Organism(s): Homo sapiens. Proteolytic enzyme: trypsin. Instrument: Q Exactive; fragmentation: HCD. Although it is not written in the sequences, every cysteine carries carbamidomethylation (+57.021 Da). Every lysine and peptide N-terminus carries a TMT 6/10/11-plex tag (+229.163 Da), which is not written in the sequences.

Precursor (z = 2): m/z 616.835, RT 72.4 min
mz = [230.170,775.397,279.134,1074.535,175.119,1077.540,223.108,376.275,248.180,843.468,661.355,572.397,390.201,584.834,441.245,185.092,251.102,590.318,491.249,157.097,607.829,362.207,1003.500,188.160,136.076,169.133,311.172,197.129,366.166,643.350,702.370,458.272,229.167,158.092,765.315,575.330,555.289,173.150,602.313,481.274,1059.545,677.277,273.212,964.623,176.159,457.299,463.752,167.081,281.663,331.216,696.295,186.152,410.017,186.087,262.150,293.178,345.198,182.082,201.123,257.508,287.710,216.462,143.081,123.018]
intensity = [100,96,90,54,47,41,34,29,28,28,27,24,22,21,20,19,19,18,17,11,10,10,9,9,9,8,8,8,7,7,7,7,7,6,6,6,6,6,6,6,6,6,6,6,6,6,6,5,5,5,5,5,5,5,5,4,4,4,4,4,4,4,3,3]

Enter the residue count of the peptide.
Peptide length = 9 residues.

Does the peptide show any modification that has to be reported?
No, there is none to report.

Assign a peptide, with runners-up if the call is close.
CTVANPVSR
Chance of being right: 0.99
Not ruled out: n/a

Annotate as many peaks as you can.
175.119 (y1), 262.150 (y2), 458.272 (y4), 643.350 (y6), 843.468 (y8), 390.201 (b1), 491.249 (b2), 590.318 (b3), 661.355 (b4), 775.397 (b5), 158.092 (y1-NH3), 441.245 (y4-NH3), 555.289 (y5-NH3), 362.207 (a1), 607.829 (p-H2O 2+), 311.172 (int(NPV)), 230.170 (intact tag)

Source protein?
Major vault protein (MVP, Q14764), residues 59 to 67.

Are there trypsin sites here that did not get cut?
No, none.

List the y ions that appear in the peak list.
y1, y2, y4, y6 and y8.